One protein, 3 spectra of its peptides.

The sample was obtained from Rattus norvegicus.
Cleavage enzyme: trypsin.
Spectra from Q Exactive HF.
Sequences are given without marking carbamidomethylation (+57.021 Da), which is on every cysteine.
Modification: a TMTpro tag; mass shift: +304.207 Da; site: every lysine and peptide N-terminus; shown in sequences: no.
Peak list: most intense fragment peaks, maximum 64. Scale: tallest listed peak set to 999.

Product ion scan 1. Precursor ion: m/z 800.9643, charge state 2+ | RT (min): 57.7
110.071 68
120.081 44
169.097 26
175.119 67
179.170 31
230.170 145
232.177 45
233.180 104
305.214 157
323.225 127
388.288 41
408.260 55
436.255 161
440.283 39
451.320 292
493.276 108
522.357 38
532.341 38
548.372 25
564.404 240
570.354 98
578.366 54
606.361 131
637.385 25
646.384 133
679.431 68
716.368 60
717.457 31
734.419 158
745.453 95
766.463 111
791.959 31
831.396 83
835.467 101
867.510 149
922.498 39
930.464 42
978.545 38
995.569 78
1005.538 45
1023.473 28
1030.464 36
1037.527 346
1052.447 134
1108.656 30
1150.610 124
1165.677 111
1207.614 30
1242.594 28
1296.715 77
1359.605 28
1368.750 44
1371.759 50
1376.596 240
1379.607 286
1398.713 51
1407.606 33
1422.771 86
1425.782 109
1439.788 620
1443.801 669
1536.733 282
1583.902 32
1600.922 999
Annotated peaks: 451.320 = y1; 564.404 = y2; 679.431 = y3; 766.463 = y4; 867.510 = y5; 995.569 = y6; 1108.656 = y7; 1165.677 = y8; 436.255 = b1; 493.276 = b2; 606.361 = b3; 734.419 = b4; 835.467 = b5; 922.498 = b6; 1037.527 = b7; 1150.610 = b8; 978.545 = y6-NH3; 408.260 = a1; 578.366 = a3; 791.959 = precursor-H2O 2+; 1600.922 = precursor; 305.214 = tag ion
Matches:
- MGLQTSDIK | 99%

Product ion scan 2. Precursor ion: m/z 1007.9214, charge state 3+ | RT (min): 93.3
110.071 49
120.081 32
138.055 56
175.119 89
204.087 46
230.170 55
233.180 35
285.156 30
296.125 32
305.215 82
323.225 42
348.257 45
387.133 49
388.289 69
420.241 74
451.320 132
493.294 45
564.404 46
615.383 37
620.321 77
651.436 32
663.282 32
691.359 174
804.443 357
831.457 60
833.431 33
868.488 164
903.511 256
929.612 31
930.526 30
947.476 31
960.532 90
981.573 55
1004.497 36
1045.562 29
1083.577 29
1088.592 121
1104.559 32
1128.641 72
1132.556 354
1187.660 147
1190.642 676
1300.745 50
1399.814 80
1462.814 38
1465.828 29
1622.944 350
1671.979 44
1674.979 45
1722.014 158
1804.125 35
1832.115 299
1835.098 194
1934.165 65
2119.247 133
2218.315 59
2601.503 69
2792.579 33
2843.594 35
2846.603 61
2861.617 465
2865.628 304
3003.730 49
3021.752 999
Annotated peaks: 175.119 = y1; 615.383 = y5; 831.457 = y7; 930.526 = y8; 1190.642 = y10; 1622.944 = y11; 1722.014 = y12; 1835.098 = y13; 1934.165 = y14; 2119.247 = y16; 2218.315 = y17; 420.241 = b1; 620.321 = b3; 691.359 = b4; 804.443 = b5; 903.511 = b6; 960.532 = b7; 1088.592 = b8; 1187.660 = b9; 1300.745 = b10; 1399.814 = b11; 1832.115 = b12; 2601.503 = b19-H2O; 1804.125 = a12; 3021.752 = precursor; 285.156 = internal VGQ; 305.215 = tag ion
Matches:
- DAEALVGQVLVKPYVSEVIVER | 99%

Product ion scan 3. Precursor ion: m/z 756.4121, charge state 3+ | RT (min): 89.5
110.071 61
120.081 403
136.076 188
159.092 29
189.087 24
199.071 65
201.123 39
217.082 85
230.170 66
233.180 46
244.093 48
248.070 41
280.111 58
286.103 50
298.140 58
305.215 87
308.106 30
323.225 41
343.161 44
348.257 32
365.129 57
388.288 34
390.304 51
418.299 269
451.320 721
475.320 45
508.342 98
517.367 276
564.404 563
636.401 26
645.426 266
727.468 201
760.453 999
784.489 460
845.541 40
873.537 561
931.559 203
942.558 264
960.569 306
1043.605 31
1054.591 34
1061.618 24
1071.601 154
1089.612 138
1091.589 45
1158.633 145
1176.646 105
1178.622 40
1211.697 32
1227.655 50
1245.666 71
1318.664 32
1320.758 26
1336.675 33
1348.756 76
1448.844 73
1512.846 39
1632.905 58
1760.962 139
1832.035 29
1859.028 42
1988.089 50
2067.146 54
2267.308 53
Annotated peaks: 451.320 = y1; 564.404 = y2; 727.468 = y3; 784.489 = y4; 931.559 = y5; 1091.589 = y6; 1178.622 = y7; 418.299 = b1; 517.367 = b2; 645.426 = b3; 760.453 = b4; 873.537 = b5; 960.569 = b6; 1089.612 = b7; 1176.646 = b8; 1336.675 = b9; 942.558 = b6-H2O; 1071.601 = b7-H2O; 1158.633 = b8-H2O; 1318.664 = b9-H2O; 390.304 = a1; 845.541 = a5; 1061.618 = a7; 189.087 = internal SE-CO; 199.071 = internal SE-H2O; 201.123 = internal LS; 217.082 = internal SE; 244.093 = internal QD; 248.070 = internal SC; 280.111 = internal CF-CO; 308.106 = internal CF; 343.161 = internal VQD; 365.129 = internal CFG; 120.081 = Imm-F; 136.076 = Imm-Y; 305.215 = tag ion
Matches:
- IVQDLSESCFGYLK | 99%

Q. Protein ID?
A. Conserved oligomeric Golgi complex subunit 2 (Cog2, A6KJ08).

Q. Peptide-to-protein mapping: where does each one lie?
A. DAEALVGQVLVKPYVSEVIVER (242-263), IVQDLSESCFGYLK (563-576), MGLQTSDIK (701-709).

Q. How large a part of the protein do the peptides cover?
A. 45 of 730 amino acid residues (6%).